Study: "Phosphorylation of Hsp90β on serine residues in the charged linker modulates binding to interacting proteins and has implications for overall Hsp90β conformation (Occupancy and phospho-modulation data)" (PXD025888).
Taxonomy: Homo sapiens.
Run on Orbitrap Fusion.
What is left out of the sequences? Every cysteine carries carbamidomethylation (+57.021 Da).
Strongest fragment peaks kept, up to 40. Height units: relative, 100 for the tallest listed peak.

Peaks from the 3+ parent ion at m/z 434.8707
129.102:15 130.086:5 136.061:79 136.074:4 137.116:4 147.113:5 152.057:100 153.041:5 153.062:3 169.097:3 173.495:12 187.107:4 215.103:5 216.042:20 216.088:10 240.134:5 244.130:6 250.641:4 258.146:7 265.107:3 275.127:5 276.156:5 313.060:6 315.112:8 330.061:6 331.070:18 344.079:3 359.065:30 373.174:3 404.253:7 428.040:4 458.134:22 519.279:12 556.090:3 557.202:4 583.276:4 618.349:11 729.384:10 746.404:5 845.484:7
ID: VDY(+79.97)VQVDKEK, 99%
Intensity explained: 32%; Bonds covered: 8 of 9; Protein match: GRB2-associated-binding protein 2 (GAB2, Q9UQC2); Position in protein: 641-650; Taxon: Homo sapiens; Observed mass: 1301.590 Da
Interpreted peaks: b3 at 458.134, Imm-Y(ph) at 216.042, y1-H2O at 129.102, y4 at 519.279, y5 at 618.349, y6-NH3 at 729.384, y3 at 404.253, y2-H2O at 258.146, y7 at 845.484, y1-NH3 at 130.086, b2 at 215.103, y6 at 746.404, y2 at 276.156, y1 at 147.113, b4 at 557.202, Imm-Y at 136.074, a2 at 187.107, internal DKE at 373.174